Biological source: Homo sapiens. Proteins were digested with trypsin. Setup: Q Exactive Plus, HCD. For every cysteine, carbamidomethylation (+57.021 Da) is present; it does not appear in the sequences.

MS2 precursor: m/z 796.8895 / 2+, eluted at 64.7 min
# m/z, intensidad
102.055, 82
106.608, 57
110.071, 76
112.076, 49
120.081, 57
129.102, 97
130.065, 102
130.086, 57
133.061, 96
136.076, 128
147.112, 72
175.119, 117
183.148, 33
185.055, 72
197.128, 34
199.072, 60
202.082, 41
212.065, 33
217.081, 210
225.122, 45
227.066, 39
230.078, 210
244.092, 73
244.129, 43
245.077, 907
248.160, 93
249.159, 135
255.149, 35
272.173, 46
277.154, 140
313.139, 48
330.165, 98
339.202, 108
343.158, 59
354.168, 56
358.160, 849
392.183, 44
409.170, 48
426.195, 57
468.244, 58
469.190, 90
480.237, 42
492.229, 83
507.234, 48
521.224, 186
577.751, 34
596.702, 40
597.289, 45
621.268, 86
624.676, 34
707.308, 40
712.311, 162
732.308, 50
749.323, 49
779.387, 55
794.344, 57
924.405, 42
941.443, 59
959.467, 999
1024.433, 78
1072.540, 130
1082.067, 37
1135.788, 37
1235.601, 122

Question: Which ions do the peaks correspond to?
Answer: 147.112 is y_1 | 248.160 is y_2 | 492.229 is y_4 | 621.268 is y_5 | 749.323 is y_6 | 959.467 is y_8 | 480.237 is y_8²⁺ | 245.077 is b_2 | 358.160 is b_3 | 521.224 is b_4 | 129.102 is y_1-H2O | 130.086 is y_1-NH3 | 732.308 is y_6-NH3 | 227.066 is b_2-H2O | 217.081 is a_2 | 330.165 is a_3 | 249.159 is int IY-CO | 277.154 is int IY | 339.202 is int PLQ | 468.244 is int PLQE | 597.289 is int PLQEE | 712.311 is int PLQEED | 102.055 is imm(E) | 136.076 is imm(Y)

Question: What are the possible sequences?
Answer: DEIYIPLQEEDTK (99%)

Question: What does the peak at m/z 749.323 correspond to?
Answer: It is y_6 at m/z 749.323: the last 6 residues (QEEDTK), charge 1+.

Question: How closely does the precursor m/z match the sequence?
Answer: The mass error is +1.7 ppm, as the calculated m/z is 796.8881.

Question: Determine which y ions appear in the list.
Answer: y1, y2, y4, y5, y6 and y8.

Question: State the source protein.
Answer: Probable E3 ubiquitin-protein ligase HECTD4 (HECTD4, Q9Y4D8), residues 3008 to 3020.